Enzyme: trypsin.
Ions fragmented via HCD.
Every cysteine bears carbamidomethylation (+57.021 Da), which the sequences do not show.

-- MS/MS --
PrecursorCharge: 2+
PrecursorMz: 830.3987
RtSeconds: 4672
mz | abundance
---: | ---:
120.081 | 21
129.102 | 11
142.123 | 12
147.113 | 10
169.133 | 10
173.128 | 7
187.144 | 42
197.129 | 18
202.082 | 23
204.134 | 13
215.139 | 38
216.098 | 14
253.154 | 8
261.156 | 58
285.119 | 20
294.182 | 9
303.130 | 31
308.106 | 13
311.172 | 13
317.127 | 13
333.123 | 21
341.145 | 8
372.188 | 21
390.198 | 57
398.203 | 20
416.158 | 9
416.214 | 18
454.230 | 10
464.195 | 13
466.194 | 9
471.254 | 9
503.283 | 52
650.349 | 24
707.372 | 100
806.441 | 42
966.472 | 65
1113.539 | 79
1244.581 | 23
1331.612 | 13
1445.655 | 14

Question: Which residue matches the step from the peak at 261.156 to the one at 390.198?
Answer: The peaks are 129.042 apart, matching glutamate (E) with residue mass 129.043.

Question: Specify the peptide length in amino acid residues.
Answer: Its length is 15 residues.

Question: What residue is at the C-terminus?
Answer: Lysine (K)

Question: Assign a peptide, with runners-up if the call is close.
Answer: ITNSMFCVGFLEGGK
Estimated confidence: very strong, 99%

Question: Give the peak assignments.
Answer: {"F immonium": 120.081, "y1-H2O": 129.102, "y1": 147.113, "a2": 187.144, "b2-H2O": 197.129, "int. NS": 202.082, "y2": 204.134, "b2": 215.139, "int. TN": 216.098, "y3": 261.156, "int. TNS-H2O": 285.119, "int. TNS": 303.130, "int. FC": 308.106, "b3-H2O": 311.172, "int. CVG": 317.127, "int. NSM": 333.123, "y4-H2O": 372.188, "y4": 390.198, "b4-H2O": 398.203, "b4": 416.214, "int. FCVG": 464.195, "y5": 503.283, "y6": 650.349, "y7": 707.372, "y8": 806.441, "y9": 966.472, "y10": 1113.539, "y11": 1244.581, "y12": 1331.612, "y13": 1445.655}

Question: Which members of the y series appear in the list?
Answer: y1, y2, y3, y4, y5, y6, y7, y8, y9, y10, y11, y12 and y13.

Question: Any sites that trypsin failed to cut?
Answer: Missed cleavages: none.

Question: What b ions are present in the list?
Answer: b2 and b4.